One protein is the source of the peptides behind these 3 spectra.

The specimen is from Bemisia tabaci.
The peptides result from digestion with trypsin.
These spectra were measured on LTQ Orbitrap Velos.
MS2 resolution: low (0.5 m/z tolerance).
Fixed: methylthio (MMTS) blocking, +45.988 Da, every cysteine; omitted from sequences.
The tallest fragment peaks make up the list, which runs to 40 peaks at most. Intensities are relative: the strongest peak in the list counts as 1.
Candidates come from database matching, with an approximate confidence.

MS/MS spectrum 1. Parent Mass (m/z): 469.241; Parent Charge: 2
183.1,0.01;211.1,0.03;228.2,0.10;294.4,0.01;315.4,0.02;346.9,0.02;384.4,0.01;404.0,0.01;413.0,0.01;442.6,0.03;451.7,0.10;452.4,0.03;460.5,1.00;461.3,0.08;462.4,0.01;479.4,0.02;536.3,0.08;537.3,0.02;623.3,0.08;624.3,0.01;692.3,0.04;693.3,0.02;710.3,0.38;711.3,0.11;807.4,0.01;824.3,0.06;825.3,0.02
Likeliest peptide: INSSGGQFK
Match confidence: confident, 99%
What each peak is:
mz,ion
460.5,prec-H2O^2
710.3,y7
711.3,y7+i
228.2,b2
536.3,y5
623.3,y6
824.3,y8
692.3,y7-H2O
211.1,b2-NH3
825.3,y8+i
315.4,b3
537.3,y5+i
624.3,y6+i

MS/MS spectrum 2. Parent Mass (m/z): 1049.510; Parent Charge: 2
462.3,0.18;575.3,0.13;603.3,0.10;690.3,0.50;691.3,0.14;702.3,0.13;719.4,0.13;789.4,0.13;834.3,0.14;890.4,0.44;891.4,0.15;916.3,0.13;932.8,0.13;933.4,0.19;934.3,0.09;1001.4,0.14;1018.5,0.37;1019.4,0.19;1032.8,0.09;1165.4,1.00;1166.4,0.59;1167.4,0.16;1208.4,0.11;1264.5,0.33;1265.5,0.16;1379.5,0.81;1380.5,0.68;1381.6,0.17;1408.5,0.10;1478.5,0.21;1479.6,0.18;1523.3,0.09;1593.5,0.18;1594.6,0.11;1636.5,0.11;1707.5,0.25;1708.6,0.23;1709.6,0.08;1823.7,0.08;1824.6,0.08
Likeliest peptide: AYGVNDVDVFQTVDLWEK
Match confidence: confident, 99%
What each peak is:
mz,ion
1165.4,y9
1379.5,y11
1380.5,y11+i
1166.4,y9+i
690.3,y5
890.4,y7
1018.5,y8
1264.5,y10
1707.5,y14
1708.6,y14+i
1478.5,y12
1019.4,y8+i
933.4,b9
1479.6,y12+i
462.3,y3
1593.5,y13
1265.5,y10+i
891.4,y7+i
834.3,b8
1001.4,y8-NH3
932.8,y16^2
789.4,y6
702.3,b7-NH3
916.3,b9-NH3
575.3,y4
719.4,b7
1636.5,b15
1594.6,y13+i
1208.4,b11
1408.5,b13
603.3,b6-NH3
934.3,b9+i

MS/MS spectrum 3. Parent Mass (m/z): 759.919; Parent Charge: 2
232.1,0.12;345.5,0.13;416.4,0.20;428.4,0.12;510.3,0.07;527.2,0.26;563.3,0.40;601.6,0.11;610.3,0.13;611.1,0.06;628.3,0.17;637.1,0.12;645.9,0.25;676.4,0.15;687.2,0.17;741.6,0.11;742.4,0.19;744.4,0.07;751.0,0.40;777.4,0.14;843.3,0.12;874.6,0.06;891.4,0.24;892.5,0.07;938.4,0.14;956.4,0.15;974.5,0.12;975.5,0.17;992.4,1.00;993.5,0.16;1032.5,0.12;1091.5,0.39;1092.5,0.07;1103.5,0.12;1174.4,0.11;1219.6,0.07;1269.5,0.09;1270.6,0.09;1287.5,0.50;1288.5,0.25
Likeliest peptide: DIAQVTNTIFALGR
Match confidence: confident, 99%
What each peak is:
mz,ion
992.4,y9
1287.5,b12
751.0,prec-H2O^2
563.3,y5
1091.5,y10
527.2,b5
645.9,y12^2
1288.5,b12+i
891.4,y8
416.4,y4
742.4,b7
975.5,y9-NH3
628.3,b6
993.5,y9+i
676.4,y6
956.4,b9
777.4,y7
938.4,b9-H2O
610.3,b6-H2O or y11^2
428.4,b4
1103.5,b10
232.1,y2
843.3,b8
974.5,y9-H2O
1174.4,b11
1269.5,b12-H2O
892.5,y8+i
510.3,b5-NH3
1219.6,y11
1092.5,y10+i
874.6,y8-NH3

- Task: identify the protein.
  Transgelin (BEMITA_LOCUS6531, A0A9P0A9B9).

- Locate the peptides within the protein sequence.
  INSSGGQFK (66-74), AYGVNDVDVFQTVDLWEK (88-105), DIAQVTNTIFALGR (107-120).

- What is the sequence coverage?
  41 of 184 residues covered (22%).